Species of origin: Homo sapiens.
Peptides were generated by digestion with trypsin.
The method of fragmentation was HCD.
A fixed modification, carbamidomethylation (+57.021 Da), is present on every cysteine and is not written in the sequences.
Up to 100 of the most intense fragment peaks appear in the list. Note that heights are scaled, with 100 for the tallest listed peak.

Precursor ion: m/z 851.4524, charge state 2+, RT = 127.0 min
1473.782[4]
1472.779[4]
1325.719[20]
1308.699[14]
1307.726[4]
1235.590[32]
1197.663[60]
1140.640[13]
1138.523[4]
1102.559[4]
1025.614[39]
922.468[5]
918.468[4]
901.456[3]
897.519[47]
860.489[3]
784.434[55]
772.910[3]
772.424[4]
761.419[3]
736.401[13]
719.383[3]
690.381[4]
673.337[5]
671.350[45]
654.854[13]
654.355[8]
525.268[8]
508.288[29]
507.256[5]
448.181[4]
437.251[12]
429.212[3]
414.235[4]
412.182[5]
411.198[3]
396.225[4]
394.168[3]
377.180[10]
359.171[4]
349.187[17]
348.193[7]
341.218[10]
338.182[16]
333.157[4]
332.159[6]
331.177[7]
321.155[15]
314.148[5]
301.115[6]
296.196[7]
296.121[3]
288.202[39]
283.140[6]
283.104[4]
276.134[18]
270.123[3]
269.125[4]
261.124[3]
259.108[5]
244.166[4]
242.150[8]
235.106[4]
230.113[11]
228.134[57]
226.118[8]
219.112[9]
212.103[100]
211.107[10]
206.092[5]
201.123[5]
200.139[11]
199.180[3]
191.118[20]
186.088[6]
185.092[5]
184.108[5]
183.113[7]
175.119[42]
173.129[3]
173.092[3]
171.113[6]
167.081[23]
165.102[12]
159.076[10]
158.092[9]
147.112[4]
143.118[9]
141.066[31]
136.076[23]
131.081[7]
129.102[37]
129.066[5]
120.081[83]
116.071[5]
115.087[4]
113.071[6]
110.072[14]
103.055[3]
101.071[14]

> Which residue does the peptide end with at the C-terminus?
R = arginine.

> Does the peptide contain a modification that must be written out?
None.

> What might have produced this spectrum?
1. GTAFQGDKLLYAVYR, 99%

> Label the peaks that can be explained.
y1 +R 175.119, y2 +Y 338.182, y3 +V 437.251, y4 +A 508.288, y5 +Y 671.350, y6 +L 784.434, y7 +L 897.519, y8 +K 1025.614, y9 +D 1140.640, y10 +G 1197.663, y11 +Q 1325.719, y12 +F 1472.779, b2 +GT 159.076, b3 +A 230.113, b4 +F 377.180, b9 918.468, y1-NH3 158.092, y2-NH3 321.155, y11-NH3 1308.699, y11-H2O++ 654.355, y11-NH3++ 654.854, b2-H2O 141.066, b3-H2O 212.103, b4-H2O 359.171, a2 131.081, a4 349.187, int AV-CO 143.118, int AV 171.113, int TA 173.092, int QG 186.088, int AF-CO 191.118, int AF 219.112, int YA 235.106, int FQ 276.134, int QGD 301.115, int FQG 333.157, int LYA 348.193, int GDKL 414.235, int QGDK 429.212, int FQGD 448.181, imm Q 101.071, imm F 120.081, imm Y 136.076, y12 isotope 1473.782

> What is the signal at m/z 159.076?
The signal at m/z 159.076 corresponds to b2, namely the first 2 residues (GT), charge 1+.

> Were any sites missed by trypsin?
1 in total, after K8.

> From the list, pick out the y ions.
y1, y2, y3, y4, y5, y6, y7, y8, y9, y10, y11 and y12.